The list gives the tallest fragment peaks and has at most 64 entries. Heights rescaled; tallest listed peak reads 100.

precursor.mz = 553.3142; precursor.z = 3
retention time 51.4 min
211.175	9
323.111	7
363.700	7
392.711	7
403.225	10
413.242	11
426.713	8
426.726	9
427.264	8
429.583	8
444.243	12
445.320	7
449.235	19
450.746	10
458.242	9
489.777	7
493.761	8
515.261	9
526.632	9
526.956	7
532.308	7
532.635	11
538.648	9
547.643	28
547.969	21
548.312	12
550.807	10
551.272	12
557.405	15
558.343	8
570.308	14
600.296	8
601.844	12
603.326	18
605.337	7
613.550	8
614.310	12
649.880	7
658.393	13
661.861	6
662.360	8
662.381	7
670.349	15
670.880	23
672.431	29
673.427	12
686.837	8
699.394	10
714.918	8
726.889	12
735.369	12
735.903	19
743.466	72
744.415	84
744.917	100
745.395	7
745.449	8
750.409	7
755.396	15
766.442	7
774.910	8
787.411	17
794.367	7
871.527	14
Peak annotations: 744.917 -> y13++ isotope; 744.415 -> y13++; 743.466 -> y7; 672.431 -> y6; 547.643 -> precursor-NH3+++; 670.880 -> y12++; 449.235 -> b7-H2O++; 735.903 -> y13-NH3++; 603.326 -> b4; 787.411 -> b6; 557.405 -> y5; 871.527 -> y8; 551.272 -> b9++; 413.242 -> DIAL internal; 458.242 -> b7++; 427.264 -> y8-H2O++; 493.761 -> b8++; 662.360 -> y12-NH3++
Candidate: (cam)-LFREPSQADIALLK
Confidence: 0.80

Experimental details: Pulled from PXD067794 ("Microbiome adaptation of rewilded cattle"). Organism of origin: Bos taurus. The study examines the gut microbiome of a herd of rewilded cattle foraging on forest plants, grasses and seaweeds, using metagenomics, metaproteomics and plant DNA sequencing. Faecal samples from one collection period were analysed by metaproteomics to see which forages are digested and how microbial functions look. Conditions of this sample: material: feces; setting: rewilded free-ranging herd, forest and coastal foraging; extract: microbial cell protein, in-gel tryptic digest. The peptides result from digestion with trypsin. Acquisition was done on timsTOF Pro.